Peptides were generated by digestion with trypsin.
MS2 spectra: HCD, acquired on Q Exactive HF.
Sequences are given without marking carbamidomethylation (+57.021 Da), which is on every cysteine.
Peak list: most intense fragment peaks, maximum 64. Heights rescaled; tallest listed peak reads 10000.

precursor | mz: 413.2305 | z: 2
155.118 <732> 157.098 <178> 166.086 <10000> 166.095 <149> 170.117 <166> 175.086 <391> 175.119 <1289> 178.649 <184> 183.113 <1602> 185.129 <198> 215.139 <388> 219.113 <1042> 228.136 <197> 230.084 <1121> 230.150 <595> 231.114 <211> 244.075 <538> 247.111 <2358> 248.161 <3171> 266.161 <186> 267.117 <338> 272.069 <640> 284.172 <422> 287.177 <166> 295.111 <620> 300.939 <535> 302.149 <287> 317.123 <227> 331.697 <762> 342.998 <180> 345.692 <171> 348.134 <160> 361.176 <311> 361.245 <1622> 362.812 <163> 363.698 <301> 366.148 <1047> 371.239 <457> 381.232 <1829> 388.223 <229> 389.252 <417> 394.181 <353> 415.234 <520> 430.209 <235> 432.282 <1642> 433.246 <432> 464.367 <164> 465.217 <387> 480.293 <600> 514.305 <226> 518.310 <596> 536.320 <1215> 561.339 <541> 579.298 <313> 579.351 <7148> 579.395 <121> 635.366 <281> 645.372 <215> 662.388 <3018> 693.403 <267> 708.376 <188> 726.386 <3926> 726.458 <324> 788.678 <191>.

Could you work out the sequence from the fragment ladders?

The precursor at m/z 413.2305 with charge 2+ has a neutral mass of 824.446 Da.

y ions read from the C-terminal end; the starting point is water plus a proton (19.018):
y2 248.161: +229.143 = possibly K + T
y3 361.245: +113.084 = L/I
y4 432.282: +71.037 = A
y5 579.351: +147.069 = F
y6 726.386: +147.035 = M(+15.99)
Interval from the last y ion to the full peptide (MH+): 99.07 = V

Starting from a proton (1.007), the b series reads from the N-terminus:
b2 247.111: +246.104 = possibly M(+15.99) + V
b3 394.181: +147.070 = F
b4 465.217: +71.036 = A
Subtract the last b ion from the whole peptide (MH+, less water): 342.23 = a gap, not read here

Reading, N- to C-terminus: VM(+15.99)FAL[229.143] (unresolved stretches are given as masses). I and L are not distinguished.

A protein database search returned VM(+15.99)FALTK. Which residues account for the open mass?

- TK: calculated 229.143, observed 229.143
The whole peptide comes to 824.447 Da, against 824.446 measured.

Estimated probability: 99%
Ions assigned: b2-CH4SO (183.113); a2 (219.113); y2-H2O (230.150); b2 (247.111); y2 (248.161); y6-CH4SO^2 (331.697); y3 (361.245); y6^2 (363.698); M(+15.99)FA internal (366.148); precursor-CH4SO^2 (381.232); b3 (394.181); y4 (432.282); FALT internal (433.246); b4 (465.217); b5-CH4SO (514.305); y5-H2O (561.339); y5 (579.351); y6-CH4SO (662.388); y6-H2O (708.376); y6 (726.386)